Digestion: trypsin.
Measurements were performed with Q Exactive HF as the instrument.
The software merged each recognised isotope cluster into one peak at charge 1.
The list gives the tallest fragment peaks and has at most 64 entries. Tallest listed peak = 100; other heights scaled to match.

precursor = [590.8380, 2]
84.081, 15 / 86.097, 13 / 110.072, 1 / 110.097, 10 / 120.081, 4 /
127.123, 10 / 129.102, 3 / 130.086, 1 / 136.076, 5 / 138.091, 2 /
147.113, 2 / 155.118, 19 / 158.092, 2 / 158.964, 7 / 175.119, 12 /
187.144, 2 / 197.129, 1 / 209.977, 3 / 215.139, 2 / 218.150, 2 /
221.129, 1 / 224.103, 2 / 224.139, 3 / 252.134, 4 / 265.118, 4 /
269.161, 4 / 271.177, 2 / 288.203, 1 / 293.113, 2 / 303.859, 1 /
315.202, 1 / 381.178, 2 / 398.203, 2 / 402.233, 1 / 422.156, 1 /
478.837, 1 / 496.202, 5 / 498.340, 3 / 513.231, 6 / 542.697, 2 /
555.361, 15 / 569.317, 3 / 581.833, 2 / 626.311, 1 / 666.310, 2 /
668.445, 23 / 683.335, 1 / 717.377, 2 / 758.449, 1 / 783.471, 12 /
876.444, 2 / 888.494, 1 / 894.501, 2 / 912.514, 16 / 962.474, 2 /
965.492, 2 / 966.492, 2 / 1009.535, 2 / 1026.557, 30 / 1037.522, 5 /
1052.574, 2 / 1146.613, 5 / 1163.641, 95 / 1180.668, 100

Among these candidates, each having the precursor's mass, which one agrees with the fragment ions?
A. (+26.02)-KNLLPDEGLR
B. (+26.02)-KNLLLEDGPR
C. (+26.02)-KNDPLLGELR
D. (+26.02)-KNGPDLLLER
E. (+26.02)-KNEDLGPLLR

Answer: E
Matching the b and y ions to the spectrum gives 6 for A, 5 for B, 6 for C, 6 for D and 14 for E.

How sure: fairly high
Peak assignments: 175.119 is y1, 288.203 is y2, 498.340 is y4, 555.361 is y5, 668.445 is y6, 783.471 is y7, 912.514 is y8, 1026.557 is y9, 155.118 is b1, 269.161 is b2, 398.203 is b3, 513.231 is b4, 626.311 is b5, 683.335 is b6, 158.092 is y1-NH3, 271.177 is y2-NH3, 894.501 is y8-H2O, 1009.535 is y9-NH3, 252.134 is b2-NH3, 381.178 is b3-NH3, 496.202 is b4-NH3, 666.310 is b6-NH3, 876.444 is b8-NH3, 127.123 is a1, 581.833 is precursor-H2O++, 1180.668 is precursor, 84.081 is K-NH3 immonium, 86.097 is L/I immonium